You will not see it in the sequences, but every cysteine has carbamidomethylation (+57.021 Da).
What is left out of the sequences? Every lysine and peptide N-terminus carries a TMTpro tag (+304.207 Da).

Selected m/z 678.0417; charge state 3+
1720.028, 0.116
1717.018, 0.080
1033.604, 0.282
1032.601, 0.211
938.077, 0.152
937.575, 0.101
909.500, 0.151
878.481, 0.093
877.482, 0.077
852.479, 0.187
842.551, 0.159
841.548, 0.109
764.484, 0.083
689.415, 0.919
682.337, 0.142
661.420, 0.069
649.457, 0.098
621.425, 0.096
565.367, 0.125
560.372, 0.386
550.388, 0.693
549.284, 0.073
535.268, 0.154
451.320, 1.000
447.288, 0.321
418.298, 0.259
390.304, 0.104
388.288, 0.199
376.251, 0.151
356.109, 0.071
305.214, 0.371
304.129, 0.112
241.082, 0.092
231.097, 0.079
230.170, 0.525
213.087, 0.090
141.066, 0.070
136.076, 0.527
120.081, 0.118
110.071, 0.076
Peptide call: AAIEYGTEEDVVK, confident
PTMs: only the fixed ones
Error: +0.6 ppm
Explained intensity: 59%
Bond coverage: 10 of 12
Taxon: Homo sapiens
Neutral mass: 2031.103 Da
Fragment ions: 136.076 [imm(Y)] | 213.087 [internal-TE-H2O] | 231.097 [internal-TE] | 305.214 [tag ion] | 376.251 [b1] | 447.288 [b2] | 451.320 [y1] | 550.388 [y2] | 560.372 [b3] | 649.457 [y3] | 661.420 [a4] | 689.415 [b4] | 764.484 [y4] | 852.479 [b5] | 909.500 [b6]

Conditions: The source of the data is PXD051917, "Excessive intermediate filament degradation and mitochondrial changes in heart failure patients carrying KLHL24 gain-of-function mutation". This one is from Homo sapiens. Digested with trypsin. Instrument: Orbitrap Exploris 480 (fragmentation by HCD).